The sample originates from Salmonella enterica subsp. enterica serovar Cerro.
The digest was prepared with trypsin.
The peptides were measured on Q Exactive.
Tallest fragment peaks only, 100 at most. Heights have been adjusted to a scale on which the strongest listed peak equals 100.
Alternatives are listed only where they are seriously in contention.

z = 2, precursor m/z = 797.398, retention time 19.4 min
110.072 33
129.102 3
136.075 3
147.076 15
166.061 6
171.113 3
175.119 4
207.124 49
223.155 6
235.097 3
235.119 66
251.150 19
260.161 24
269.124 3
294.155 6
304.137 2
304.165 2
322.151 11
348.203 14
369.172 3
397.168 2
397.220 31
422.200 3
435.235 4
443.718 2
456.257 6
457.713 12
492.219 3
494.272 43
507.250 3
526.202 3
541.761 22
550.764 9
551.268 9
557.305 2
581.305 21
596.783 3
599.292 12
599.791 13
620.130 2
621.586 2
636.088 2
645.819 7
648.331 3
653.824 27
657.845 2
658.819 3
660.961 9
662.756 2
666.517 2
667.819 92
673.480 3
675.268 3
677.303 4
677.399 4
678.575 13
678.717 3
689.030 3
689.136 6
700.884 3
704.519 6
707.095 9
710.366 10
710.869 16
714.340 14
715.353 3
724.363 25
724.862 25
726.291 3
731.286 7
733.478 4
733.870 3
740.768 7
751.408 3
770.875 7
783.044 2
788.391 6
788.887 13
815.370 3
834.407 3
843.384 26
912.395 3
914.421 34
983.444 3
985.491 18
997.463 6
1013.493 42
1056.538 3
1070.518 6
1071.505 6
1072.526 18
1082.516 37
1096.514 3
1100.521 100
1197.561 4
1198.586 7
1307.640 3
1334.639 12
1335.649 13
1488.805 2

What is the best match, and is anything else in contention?
VAEREEEAVSPHLQ (99%)

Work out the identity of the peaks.
1100.521 b10, 667.819 b12 2+, 235.119 PH internal, 207.124 PH-CO internal, 494.272 y4, 1013.493 b9, 1082.516 b10-H2O, 914.421 b8, 110.072 imm(H), 397.220 y3, 843.384 b7, 724.862 b13 2+ iso1, 724.363 b13 2+, 260.161 y2, 541.761 b10-H2O 2+, 581.305 y5, 251.150 HL internal, 1072.526 a10, 985.491 a9, 147.076 y1, 348.203 PHL internal, 714.340 b6, 788.887 prec-NH3 2+, 599.791 b11 2+ iso1, 1335.649 b12 iso1, 599.292 b11 2+, 457.713 b8 2+, 1334.639 b12, 322.151 SPH internal, 551.268 b10 2+ iso1, 550.764 b10 2+, 223.155 HL-CO internal, 788.391 prec-H2O 2+, 456.257 b4, 435.235 SPHL internal, 658.819 b12-H2O 2+, 751.408 y7, 715.353 b13-H2O 2+, 171.113 b2, 507.250 b9 2+, 422.200 b7 2+

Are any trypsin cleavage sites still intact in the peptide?
1: after R4.

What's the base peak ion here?
m/z: 1100.521 | Ion: b10 | Description: the first 10 residues (VAEREEEAVS), charge 1+

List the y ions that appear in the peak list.
y1, y2, y3, y4, y5 and y7.

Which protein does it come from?
Ribosomal large subunit pseudouridine synthase C (rluC, Q8ZQ16, Salmonella typhimurium), residues 73 to 86; the same sequence is also encoded elsewhere (other genes: 2).